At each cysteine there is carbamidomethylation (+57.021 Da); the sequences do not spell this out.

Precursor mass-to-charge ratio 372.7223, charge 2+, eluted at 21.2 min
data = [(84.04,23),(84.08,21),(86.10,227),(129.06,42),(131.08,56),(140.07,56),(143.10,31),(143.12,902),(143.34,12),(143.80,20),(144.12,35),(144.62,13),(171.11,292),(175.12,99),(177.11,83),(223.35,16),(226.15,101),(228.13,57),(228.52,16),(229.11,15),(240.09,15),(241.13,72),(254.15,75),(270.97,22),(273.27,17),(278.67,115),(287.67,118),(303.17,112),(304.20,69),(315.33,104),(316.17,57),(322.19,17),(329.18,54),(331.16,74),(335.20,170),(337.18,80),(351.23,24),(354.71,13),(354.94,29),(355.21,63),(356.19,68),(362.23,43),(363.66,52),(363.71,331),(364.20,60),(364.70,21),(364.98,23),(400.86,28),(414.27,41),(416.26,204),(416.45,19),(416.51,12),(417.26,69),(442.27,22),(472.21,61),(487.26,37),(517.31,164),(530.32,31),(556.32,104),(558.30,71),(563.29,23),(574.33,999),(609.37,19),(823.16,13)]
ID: GLGTIQR 0.75
Measured neutral mass: 743.430 Da
Peak assignments:
303.17  y2 +QR
416.26  y3 +I
517.31  y4 +T
574.33  y5 +G
287.67  y5 2+
171.11  b2 +GL
228.13  b3 +G
329.18  b4 +T
442.27  b5 +I
556.32  y5-H2O
278.67  y5-H2O 2+
335.20  y6-H2O 2+
143.12  a2
414.27  a5
363.71  precursor-H2O 2+
364.20  precursor-NH3 2+
84.04  Q-NH3 immonium
86.10  L/I immonium

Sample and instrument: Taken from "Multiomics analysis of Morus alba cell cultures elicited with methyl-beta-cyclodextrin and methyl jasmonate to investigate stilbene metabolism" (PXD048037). The biological material was derived from Morus alba. Conditions of this sample: material: suspension culture cells; extract: total protein, phenol extraction, tryptic digest. Enzyme: trypsin. Data were collected with CID fragmentation on 6550 iFunnel Q-TOF LC/MS.